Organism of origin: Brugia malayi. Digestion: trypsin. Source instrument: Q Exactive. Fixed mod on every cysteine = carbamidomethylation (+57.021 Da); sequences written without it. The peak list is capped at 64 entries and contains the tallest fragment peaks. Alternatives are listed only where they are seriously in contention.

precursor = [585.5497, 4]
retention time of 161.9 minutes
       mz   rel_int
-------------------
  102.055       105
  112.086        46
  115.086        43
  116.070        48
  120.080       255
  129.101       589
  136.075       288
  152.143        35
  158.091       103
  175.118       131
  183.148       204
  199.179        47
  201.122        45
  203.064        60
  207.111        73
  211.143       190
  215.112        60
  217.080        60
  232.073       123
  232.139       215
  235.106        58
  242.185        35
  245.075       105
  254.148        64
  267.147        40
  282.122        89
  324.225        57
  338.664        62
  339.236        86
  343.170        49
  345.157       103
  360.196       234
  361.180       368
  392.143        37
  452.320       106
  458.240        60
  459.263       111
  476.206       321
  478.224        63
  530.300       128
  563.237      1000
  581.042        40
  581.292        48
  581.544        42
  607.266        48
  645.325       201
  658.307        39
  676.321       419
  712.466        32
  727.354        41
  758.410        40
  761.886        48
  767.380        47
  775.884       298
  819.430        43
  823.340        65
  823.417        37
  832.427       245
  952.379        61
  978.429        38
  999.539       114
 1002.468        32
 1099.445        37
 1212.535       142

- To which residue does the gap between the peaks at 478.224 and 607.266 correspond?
  Here the gap is 129.042, a match for glutamate (E) with its residue mass of 129.043.

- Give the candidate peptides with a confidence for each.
  * YAKDETDEFLKPIILSDEGR (99%)

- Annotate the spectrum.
  175.12 y1, 232.14 y2, 361.18 y3, 476.21 y4, 563.24 y5, 282.12 y5²⁺, 676.32 y6, 338.66 y6²⁺, 999.54 y9, 235.11 b2, 478.22 b4, 607.27 b5, 823.34 b7, 952.38 b8, 1099.45 b9, 1212.54 b10, 775.88 b13²⁺, 832.43 b14²⁺, 158.09 y1-NH3, 215.11 y2-NH3, 343.17 y3-H2O, 658.31 y6-H2O, 823.42 b14-H2O²⁺, 207.11 a2, 581.04 precursor-H2O⁴⁺, 581.29 precursor-NH3⁴⁺, 183.15 int(PI-CO), 201.12 int(LS), 203.06 int(SD), 211.14 int(PI), 217.08 int(TD), 242.19 int(LK), 245.08 int(DE), 324.23 int(PII), 339.24 int(LKP), 392.14 int(DEF), 452.32 int(LKPI), 102.06 E immonium, 112.09 R-NH3 immonium, 120.08 F immonium, 136.08 Y immonium, 581.54 precursor-NH3⁴⁺ iso1
Looks chimeric with: ACLIFFDEIDAVGGAR, 3+, precursor 585.29. Ions: 232.07 b2, 345.16 b3, 360.20 y4, 458.24 b4, 459.26 y5, 530.30 y6, 645.33 y7, 758.41 y8